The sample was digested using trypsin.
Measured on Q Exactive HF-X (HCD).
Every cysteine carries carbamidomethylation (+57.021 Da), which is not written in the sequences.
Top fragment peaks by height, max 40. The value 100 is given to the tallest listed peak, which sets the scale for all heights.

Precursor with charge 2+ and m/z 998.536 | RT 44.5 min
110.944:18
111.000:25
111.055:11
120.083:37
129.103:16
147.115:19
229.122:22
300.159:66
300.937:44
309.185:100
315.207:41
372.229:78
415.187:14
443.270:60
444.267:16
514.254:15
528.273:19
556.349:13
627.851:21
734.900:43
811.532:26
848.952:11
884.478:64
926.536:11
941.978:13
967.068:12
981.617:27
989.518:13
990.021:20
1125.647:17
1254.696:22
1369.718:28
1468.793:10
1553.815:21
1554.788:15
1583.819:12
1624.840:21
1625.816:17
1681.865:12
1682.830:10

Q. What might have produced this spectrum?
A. IDALDVDEAQDRVIAGPAK
Estimated confidence: 99%
Competing matches: none

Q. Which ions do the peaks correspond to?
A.
- 372.229: y4
- 300.159: b3
- 884.478: y17++
- 443.270: y5
- 734.900: y14++
- 315.207: y3
- 1369.718: y13
- 811.532: y8
- 229.122: b2
- 1254.696: y12
- 1624.840: b15
- 1553.815: b14
- 627.851: y12++
- 990.021: p-NH3++
- 147.115: y1
- 528.273: b5
- 1125.647: y11
- 129.103: y1-H2O
- 415.187: internal DALD
- 989.518: p-H2O++
- 941.978: y18++
- 556.349: y6
- 1583.819: y15
- 1681.865: b16
- 848.952: y16++
- 1468.793: y14